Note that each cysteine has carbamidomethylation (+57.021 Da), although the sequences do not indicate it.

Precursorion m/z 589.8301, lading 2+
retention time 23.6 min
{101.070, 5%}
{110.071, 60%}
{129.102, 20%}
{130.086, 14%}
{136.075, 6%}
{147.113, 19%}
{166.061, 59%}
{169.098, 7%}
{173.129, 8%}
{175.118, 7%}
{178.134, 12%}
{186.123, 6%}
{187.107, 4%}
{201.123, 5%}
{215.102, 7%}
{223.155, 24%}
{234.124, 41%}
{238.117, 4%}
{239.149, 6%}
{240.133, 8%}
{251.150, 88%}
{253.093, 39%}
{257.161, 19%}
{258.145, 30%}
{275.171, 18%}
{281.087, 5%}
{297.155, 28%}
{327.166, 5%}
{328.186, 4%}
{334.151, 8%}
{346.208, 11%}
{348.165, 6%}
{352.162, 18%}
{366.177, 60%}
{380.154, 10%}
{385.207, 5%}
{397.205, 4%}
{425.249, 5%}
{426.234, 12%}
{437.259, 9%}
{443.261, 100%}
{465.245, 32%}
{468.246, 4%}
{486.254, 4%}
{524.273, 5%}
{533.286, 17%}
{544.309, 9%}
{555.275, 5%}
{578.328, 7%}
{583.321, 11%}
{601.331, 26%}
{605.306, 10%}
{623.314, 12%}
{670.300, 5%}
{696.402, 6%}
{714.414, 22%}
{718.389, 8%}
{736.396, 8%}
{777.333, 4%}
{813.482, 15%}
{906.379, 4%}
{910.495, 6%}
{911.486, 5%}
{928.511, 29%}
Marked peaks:
| m/z | ion |
|---|---|
| 147.113 | y1 +K |
| 275.171 | y2 +Q |
| 346.208 | y3 +A |
| 443.261 | y4 +P |
| 544.309 | y5 +T |
| 601.331 | y6 +G |
| 714.414 | y7 +I |
| 813.482 | y8 +V |
| 928.511 | y9 +D |
| 533.286 | y10^2 +H |
| 251.150 | b2 +IH |
| 366.177 | b3 +D |
| 465.245 | b4 +V |
| 578.328 | b5 +I |
| 736.396 | b7 +GT |
| 129.102 | y1-H2O |
| 130.086 | y1-NH3 |
| 257.161 | y2-H2O |
| 258.145 | y2-NH3 |
| 425.249 | y4-H2O |
| 426.234 | y4-NH3 |
| 583.321 | y6-H2O |
| 696.402 | y7-H2O |
| 910.495 | y9-H2O |
| 911.486 | y9-NH3 |
| 348.165 | b3-H2O |
| 718.389 | b7-H2O |
| 223.155 | a2 |
| 169.098 | int PA |
| 187.107 | int DV-CO |
| 215.102 | int DV |
| 253.093 | int HD |
| 297.155 | int PAQ |
| 327.166 | int GTPA |
| 328.186 | int DVI |
| 352.162 | int HDV |
| 385.207 | int DVIG |
| 101.070 | immonium Q |
| 110.071 | immonium H |
Candidate peptides:
1) IHDVIGTPAQK (near certain)
Molecular formula: C52H87N15O16
Calculated mass: 1177.6455 Da
Mass error: +0.1 ppm
Bonds covered: 10 of 10
Observed mass: 1177.646 Da
Order taken from the database: none

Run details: Recorded for this sample: run type: standard. The method of fragmentation was HCD. The peptides are synthetic standards.